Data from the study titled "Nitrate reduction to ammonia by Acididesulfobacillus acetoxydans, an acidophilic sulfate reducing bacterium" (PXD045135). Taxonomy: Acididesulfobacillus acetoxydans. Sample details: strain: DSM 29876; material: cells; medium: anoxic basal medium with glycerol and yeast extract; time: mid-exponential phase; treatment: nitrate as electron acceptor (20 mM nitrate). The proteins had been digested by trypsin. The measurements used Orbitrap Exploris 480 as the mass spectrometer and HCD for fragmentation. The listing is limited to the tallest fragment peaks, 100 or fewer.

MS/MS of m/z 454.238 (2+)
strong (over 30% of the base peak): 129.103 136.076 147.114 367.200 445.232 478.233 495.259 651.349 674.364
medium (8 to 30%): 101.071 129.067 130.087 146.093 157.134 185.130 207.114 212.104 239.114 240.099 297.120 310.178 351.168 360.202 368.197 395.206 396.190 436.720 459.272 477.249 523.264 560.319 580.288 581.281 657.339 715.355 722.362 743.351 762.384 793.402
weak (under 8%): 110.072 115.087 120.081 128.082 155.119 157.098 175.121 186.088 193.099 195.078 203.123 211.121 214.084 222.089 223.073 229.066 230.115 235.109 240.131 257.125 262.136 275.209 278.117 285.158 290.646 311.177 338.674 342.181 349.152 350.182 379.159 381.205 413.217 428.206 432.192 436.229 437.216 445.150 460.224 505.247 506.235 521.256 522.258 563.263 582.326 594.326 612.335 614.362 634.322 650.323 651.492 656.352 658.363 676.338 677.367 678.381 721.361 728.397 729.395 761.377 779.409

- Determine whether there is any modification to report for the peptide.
  No modifications to list.

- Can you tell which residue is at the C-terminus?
  Lysine, K.

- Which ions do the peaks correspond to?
  - y(1), 147.114
- y(2), 310.178
- y(3), 367.200
- y(4), 495.259
- y(5), 594.326
- y(6), 651.349
- y(7), 779.409
- b(2), 257.125
- b(4), 413.217
- y(1)-H2O, 129.103
- y(1)-NH3, 130.087
- y(4)-H2O, 477.249
- y(4)-NH3, 478.233
- y(6)-NH3, 634.322
- y(7)-NH3, 762.384
- b(2)-H2O, 239.114
- b(2)-NH3, 240.099
- b(3)-NH3, 297.120
- b(4)-H2O, 395.206
- b(4)-NH3, 396.190
- b(5)-H2O, 523.264
- b(6)-H2O, 580.288
- b(7)-H2O, 743.351
- a(1), 101.071
- prec-H2O^2, 445.232
- int(GV), 157.098
- int(QG), 186.088
- int(QGV), 285.158
- int(GVQG), 342.181
- int(QGY), 349.152
- imm. Y, 136.076

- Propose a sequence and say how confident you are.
  #1 QQGVQGYK, probability 99%